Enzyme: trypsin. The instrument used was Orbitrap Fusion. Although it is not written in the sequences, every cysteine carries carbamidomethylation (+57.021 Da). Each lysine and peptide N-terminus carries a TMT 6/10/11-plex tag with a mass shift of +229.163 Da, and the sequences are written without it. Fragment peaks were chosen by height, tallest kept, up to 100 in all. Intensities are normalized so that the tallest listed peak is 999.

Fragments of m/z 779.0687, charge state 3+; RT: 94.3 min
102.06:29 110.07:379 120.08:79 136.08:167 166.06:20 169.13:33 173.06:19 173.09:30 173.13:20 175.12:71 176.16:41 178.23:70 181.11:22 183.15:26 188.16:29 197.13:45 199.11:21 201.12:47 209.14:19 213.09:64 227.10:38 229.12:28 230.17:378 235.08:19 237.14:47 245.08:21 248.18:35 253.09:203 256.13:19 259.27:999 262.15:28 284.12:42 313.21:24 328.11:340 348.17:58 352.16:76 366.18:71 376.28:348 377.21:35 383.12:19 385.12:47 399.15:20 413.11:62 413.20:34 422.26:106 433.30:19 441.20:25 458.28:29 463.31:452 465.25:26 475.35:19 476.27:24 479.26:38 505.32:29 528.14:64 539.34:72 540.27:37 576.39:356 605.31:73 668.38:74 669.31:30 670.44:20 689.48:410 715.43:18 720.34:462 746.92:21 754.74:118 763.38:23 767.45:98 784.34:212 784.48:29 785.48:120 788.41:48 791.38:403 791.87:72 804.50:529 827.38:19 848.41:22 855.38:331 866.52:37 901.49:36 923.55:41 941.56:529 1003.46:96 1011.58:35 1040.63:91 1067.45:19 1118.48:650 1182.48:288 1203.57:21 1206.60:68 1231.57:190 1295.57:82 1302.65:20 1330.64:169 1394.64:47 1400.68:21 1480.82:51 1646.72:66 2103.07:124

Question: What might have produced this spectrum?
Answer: M[+15.9949]YEDAPDDIVHDLLSK
Confidence: 0.99

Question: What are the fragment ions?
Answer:
102.06: imm(E)
110.07: imm(H)
136.08: imm(Y)
230.17: whole tag
284.12: internal DAP
328.11: internal PDD
352.16: internal VHD
366.18: internal HDL
376.28: y1
377.21: b1
399.15: internal DAPD
441.20: internal PDDI
463.31: y2
465.25: internal DIVH
476.27: b2-CH4SO
479.26: internal HDLL
540.27: b2
576.39: y3
605.31: b3-CH4SO
669.31: b3
689.48: y4
720.34: b4-CH4SO
784.34: b4
791.38: b5-CH4SO
804.50: y5
827.38: a5
855.38: b5
923.55: y6-H2O
941.56: y6
1003.46: b7-CH4SO
1040.63: y7
1067.45: b7
1118.48: b8-CH4SO
1182.48: b8
1231.57: b9-CH4SO
1295.57: b9
1330.64: b10-CH4SO
1394.64: b10
1480.82: y11
1646.72: b12

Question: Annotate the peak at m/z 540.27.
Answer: m/z 540.27, ion b2, the first 2 residues (MY), charge 1+.